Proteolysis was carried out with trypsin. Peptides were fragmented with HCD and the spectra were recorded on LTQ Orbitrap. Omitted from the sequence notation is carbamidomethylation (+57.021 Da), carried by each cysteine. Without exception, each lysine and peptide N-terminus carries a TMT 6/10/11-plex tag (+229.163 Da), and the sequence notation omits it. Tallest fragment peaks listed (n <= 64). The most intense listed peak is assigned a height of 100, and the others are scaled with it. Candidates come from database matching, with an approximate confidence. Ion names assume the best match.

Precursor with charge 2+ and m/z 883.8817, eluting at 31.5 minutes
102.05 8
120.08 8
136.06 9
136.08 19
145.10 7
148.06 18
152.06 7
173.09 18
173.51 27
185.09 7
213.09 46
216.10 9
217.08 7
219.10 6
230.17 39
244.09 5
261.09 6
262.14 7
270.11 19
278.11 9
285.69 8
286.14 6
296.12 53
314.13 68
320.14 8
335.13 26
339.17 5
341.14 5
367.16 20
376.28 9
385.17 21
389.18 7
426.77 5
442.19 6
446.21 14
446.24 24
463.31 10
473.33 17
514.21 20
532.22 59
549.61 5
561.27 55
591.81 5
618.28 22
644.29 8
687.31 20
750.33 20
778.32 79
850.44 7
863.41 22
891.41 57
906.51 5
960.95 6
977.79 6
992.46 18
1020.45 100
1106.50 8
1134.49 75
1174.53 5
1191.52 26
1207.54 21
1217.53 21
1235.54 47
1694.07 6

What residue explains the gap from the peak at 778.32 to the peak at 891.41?
The residue matching the gap of 113.09 is leucine or isoleucine (L/I), residue mass 113.08.

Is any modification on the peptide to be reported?
No, none to report.

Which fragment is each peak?
148.06 [y1 +E], 219.10 [y2 +A], 320.14 [y3 +T], 532.22 [y5 +PD], 446.24 [b2 +TD], 561.27 [b3 +D], 778.32 [b5 +GC], 891.41 [b6 +L], 1020.45 [b7 +E], 1134.49 [b8 +N], 1235.54 [b9 +T], 514.21 [y5-H2O], 1217.53 [b9-H2O], 750.33 [a5], 863.41 [a6], 992.46 [a7], 1106.50 [a8], 1207.54 [a9], 145.10 [TA-CO internal], 173.09 [TA internal], 185.09 [PD-CO internal], 213.09 [PD internal], 216.10 [NT internal], 217.08 [DT internal], 244.09 [EN internal], 296.12 [TPD-H2O internal], 314.13 [TPD internal], 385.17 [PDTA internal], 442.19 [ENTP internal], 102.05 [imm(E)], 230.17 [tag ion]

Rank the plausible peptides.
1. TDDGCLENTPDTAE - almost certain

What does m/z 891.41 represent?
At m/z 891.41: b6, corresponding to the first 6 residues (TDDGCL), charge 1+.

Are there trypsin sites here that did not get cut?
It has none.